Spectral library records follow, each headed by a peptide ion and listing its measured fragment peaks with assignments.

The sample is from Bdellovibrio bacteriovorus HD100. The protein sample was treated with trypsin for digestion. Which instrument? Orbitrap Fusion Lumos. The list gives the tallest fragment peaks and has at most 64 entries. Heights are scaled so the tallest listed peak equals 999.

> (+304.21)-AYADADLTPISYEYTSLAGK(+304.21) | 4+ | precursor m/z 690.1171
136.075 170 imm. Y
183.148 150 int PI-CO
201.124 65 int IS
211.144 51 int PI
226.812 178
226.828 353
230.169 54
265.117 36 int YT
280.165 81 int PIS-H2O
293.113 49 int YE
298.176 112 int PIS
302.098 78 int DAD
305.214 71 cleaved tag
363.194 77
376.252 211 b1
377.730 142
380.146 64 int SYE
388.287 70
398.710 41
451.319 234 y1
453.204 43
456.223 50
461.239 51 int PISY
477.019 47
498.297 35
504.309 61
507.339 61
508.341 999 y2
539.314 183 b2
563.290 140
579.377 636 y3
590.281 131 int PISYE
602.808 78
610.350 180 b3
614.381 52
615.394 43
617.391 186
692.462 100 y4
694.367 46
725.379 417 b4
744.398 52
745.330 52
753.344 61 int PISYEY
757.431 58
779.495 117 y5
796.418 144 b5
836.381 35
848.923 43
880.538 89 y6
911.440 880 b6
923.413 42
924.422 43
944.507 40
945.510 48
1023.512 36
1024.527 169 b7
1043.608 73 y7
1073.563 53
1100.119 37
1107.560 73 b8-H2O
1125.574 148 b8
1172.644 54 y8
1201.611 56
1315.716 47
Confidence: confident, 99%

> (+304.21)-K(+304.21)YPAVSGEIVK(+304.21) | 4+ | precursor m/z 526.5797
211.144 18
226.821 207
230.170 50
232.177 16
233.180 36
250.150 24
256.144 56
274.102 32 int SGE
282.706 21
284.139 69
305.214 96 cleaved tag
309.687 75
323.223 25
323.685 94
358.212 19
369.262 34 b1++
372.211 21
385.187 18
388.288 87
450.793 161 b2++
451.320 837 y1
476.807 198
482.846 59
490.804 999 b3-NH3++
499.292 57
508.303 139
534.838 284 b4++
550.387 258 y2
564.404 153
584.371 128 b5++
609.355 65
618.370 151
623.367 105
627.889 78 b6++
632.372 104
646.362 177
651.437 95
656.399 117 b7++
706.922 94
720.416 29
720.920 320 b8++
722.434 98
738.467 97
760.922 49
803.497 13
819.464 55
822.476 16
839.516 35
891.473 15
893.439 20
1006.619 14
1285.721 23
Confidence: confident, 99%

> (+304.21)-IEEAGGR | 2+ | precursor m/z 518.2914
215.114 40 y2-NH3
225.043 13
226.825 111
230.170 33
232.140 12 y2
233.180 16
239.095 17
259.092 17
272.135 81 y3-NH3
289.162 22 y3
305.214 37 cleaved tag
312.118 22 int EEA-H2O
318.177 11
325.161 11
330.129 16 int EEA
338.695 10
343.171 50 y4-NH3
360.198 324 y4
369.140 11
390.304 43 a1
418.298 99 b1
471.231 15 y5-H2O
472.214 22 y5-NH3
489.241 173 y5
497.280 13
509.284 36 precursor-H2O++
547.341 125 b2
601.257 27 y6-NH3
618.283 97 y6
648.389 46 a3
676.383 213 b3
718.336 14
719.425 23 a4
724.362 13
731.366 24
747.421 74 b4
785.375 19
788.388 31
857.411 148
863.431 222
874.437 999
880.457 913
902.430 55
905.441 27
908.454 34
909.453 95
Confidence: confident, 99%

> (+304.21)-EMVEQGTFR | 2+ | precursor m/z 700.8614
175.119 91 y1
221.128 11
226.822 113
230.169 43
249.123 11
288.133 11
305.160 59 y2-NH3
305.215 26 cleaved tag
308.134 10
322.187 34 y2
380.155 10
397.207 12
406.208 18 y3-NH3
406.262 27 a1
423.236 12 y3
434.257 101 b1
451.321 11
463.229 12 y4-NH3
480.256 45 y4
489.749 17
537.302 13 a2
545.233 11
565.297 123 b2
573.281 12
590.302 16 y5-H2O
591.292 39 y5-NH3
608.314 204 y5
636.369 22 a3
664.300 11
664.365 141 b3
678.849 34
691.857 49 precursor-H2O++
692.349 16 precursor-NH3++
737.356 40 y6
765.413 17 a4
793.409 157 b4
836.424 57 y7
893.469 12 a5
921.465 53 b5
967.466 169 y8
978.484 44 b6
1051.539 14 a7
1061.526 18 b7-H2O
1079.533 47 b7
1096.504 33
1153.531 22
1168.545 22
1171.550 126
1182.557 11
1184.557 12
1185.564 14
1186.568 16
1195.555 10
1228.575 174
1239.578 341
1241.579 189
1242.588 287
1243.592 331
1245.599 995
1246.597 999
Confidence: confident, 99%

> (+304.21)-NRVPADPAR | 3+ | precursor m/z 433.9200
175.119 232 y1
226.813 44
226.829 69
229.130 22 y2-NH3
230.171 19
246.156 14 y2
274.186 16
283.177 13
284.125 36 int PAD
288.183 125 b2++
294.196 13
301.187 10
305.215 62 cleaved tag
313.667 25 y6++
315.207 24
325.197 41 y3-H2O
326.182 90 y3-NH3
343.209 999 y3
388.288 24
398.706 12
419.259 33 b1
440.272 36
443.284 73
451.320 44
479.276 454 b6++
558.331 106 b2-NH3
569.324 107
569.818 124
572.332 107
572.828 131
573.320 92
600.856 11
609.297 14 y6-NH3
620.320 18
621.327 18
626.325 178 y6
629.408 16
657.399 48 b3-NH3
691.358 11
692.365 13
711.354 20
718.405 21
724.422 23
725.403 29
779.380 17
785.403 18
796.409 179
798.409 80
802.428 122
803.426 134
824.403 32
827.410 33
830.420 15
831.425 22
971.522 19
976.503 90
982.525 18
987.543 29
988.542 58
990.540 49
1004.503 24
1009.503 14
1017.544 12
1019.540 11
Confidence: confident, 99%